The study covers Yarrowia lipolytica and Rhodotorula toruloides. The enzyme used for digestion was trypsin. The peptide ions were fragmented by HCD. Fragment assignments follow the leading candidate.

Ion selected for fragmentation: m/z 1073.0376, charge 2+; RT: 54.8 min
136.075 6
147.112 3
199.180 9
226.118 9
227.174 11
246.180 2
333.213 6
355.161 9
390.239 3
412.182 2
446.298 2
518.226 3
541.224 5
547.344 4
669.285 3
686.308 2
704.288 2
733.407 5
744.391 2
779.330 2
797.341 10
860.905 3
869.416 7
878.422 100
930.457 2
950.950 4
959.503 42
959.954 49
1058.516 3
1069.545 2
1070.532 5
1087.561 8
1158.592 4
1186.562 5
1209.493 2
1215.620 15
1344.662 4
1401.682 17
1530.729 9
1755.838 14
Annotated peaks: y1 +K at 147.112, y2 +V at 246.180, y3 +S at 333.213, y4 +L at 446.298, y5 +T at 547.344, y7 +GE at 733.407, y9 +PE at 959.503, y10 +Q at 1087.561, y11 +A at 1158.592, y12 +G at 1215.620, y13 +E at 1344.662, y14 +G at 1401.682, y15 +E at 1530.729, y17 +PQ at 1755.838, y17++ at 878.422, y18++ +Y at 959.954, b2 +LI at 227.174, b3 +Y at 390.239, b6 +PQE at 744.391, b8 +GE at 930.457, b10 +GA at 1058.516, b11 +Q at 1186.562, y10-H2O at 1069.545, y10-NH3 at 1070.532, y17-H2O++ at 869.416, y18-H2O++ at 950.950, a2 at 199.180, int(PQ) at 226.118, int(PQE) at 355.161, int(PQEG) at 412.182, int(YPQE) at 518.226, int(PQEGE) at 541.224, imm(Y) at 136.075
Peptide matches:
- LIYPQEGEGAQPEGETLSVK (very strong)
Modified residues: none | Formula: C94H149N23O34 | Explained intensity: 94% | Bond coverage: 15 of 19 | Order not fixed by the main ion series: P4-Q5, P12-E13, G14-E15